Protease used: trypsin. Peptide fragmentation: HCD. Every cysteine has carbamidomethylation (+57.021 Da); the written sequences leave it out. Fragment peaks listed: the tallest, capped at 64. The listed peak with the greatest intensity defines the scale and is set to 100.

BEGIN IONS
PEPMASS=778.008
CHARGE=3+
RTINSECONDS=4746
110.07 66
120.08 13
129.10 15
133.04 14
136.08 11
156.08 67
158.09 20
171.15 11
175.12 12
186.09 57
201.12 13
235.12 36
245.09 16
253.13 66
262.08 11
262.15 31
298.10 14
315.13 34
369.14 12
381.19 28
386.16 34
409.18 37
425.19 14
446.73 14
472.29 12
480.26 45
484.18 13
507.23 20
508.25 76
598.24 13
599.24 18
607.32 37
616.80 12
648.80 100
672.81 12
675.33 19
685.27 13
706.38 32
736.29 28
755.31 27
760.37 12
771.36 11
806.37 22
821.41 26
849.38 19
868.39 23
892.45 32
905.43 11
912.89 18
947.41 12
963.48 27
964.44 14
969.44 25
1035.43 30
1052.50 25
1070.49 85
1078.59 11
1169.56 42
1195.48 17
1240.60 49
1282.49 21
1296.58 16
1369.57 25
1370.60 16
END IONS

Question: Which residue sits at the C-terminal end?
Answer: Residue: histidine (H).

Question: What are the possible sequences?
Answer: VGDHVVVDAASSCADLHCWPH
Assignment confidence: highly likely
Competing matches: none in contention

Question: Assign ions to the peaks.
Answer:
m/z 508.25: b5
m/z 156.08: y1
m/z 253.13: y2
m/z 110.07: immonium H
m/z 480.26: a5
m/z 607.32: b6
m/z 409.18: b4
m/z 235.12: y2-H2O
m/z 892.45: b9
m/z 706.38: b7
m/z 1035.43: y8
m/z 736.29: y5
m/z 381.19: a4
m/z 963.48: b10
m/z 821.41: b8
m/z 1282.49: y10
m/z 849.38: y6
m/z 599.24: y4
m/z 912.89: y16++
m/z 1195.48: y9
m/z 129.10: a2
m/z 133.04: immonium C(cam)
m/z 425.19: y6++
m/z 446.73: b9++
m/z 685.27: y11++
m/z 484.18: HCW internal
m/z 598.24: y9++
m/z 947.41: b18++

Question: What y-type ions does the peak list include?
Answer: y1, y2, y4, y5, y6, y8, y9, y10, y11 and y16.

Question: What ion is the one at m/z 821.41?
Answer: m/z: 821.41 | Ion: b8 | Description: the first 8 residues (VGDHVVVD), charge 1+